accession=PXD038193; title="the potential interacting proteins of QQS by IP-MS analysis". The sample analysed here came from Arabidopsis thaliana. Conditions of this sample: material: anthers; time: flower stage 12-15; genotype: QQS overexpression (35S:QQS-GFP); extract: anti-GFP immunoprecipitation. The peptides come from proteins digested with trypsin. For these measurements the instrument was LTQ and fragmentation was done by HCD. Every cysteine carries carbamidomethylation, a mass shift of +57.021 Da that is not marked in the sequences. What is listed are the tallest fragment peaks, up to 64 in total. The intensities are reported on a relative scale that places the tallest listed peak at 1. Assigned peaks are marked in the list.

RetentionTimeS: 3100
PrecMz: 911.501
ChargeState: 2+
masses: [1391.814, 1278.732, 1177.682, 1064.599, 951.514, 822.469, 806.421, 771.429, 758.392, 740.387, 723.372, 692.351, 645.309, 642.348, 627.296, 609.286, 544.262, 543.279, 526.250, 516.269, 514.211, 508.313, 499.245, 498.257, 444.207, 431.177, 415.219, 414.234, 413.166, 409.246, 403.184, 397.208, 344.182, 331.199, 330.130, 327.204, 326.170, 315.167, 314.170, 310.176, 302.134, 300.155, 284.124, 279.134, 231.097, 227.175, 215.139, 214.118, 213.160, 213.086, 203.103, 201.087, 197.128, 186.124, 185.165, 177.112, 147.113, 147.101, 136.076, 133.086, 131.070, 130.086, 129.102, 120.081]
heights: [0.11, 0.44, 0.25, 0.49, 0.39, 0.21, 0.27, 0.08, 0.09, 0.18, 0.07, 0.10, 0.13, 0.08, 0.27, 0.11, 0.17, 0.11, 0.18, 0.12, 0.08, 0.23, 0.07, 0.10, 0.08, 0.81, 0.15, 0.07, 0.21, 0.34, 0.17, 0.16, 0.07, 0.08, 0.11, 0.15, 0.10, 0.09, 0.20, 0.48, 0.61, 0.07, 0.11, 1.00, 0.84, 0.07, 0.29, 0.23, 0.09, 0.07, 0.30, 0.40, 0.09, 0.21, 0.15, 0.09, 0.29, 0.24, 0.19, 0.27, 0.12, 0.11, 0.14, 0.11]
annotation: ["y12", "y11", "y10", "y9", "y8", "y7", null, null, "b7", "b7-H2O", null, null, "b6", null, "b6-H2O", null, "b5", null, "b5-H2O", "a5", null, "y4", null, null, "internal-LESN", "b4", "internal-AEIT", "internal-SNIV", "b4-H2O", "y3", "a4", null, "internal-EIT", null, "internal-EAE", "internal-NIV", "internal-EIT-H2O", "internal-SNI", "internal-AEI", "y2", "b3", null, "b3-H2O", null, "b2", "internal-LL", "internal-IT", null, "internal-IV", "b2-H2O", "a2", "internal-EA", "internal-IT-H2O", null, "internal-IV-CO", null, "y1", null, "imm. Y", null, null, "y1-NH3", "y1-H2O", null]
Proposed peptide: TEAEITLLESNIVVYK
Match confidence: 0.99
Elemental formula: C82H136N18O28
Calculated mass: 1820.9771 Da
Explained intensity: 73%
Bond coverage: 12 of 15
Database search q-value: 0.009
Order not fixed by the main ion series: T1-E2, S10-I12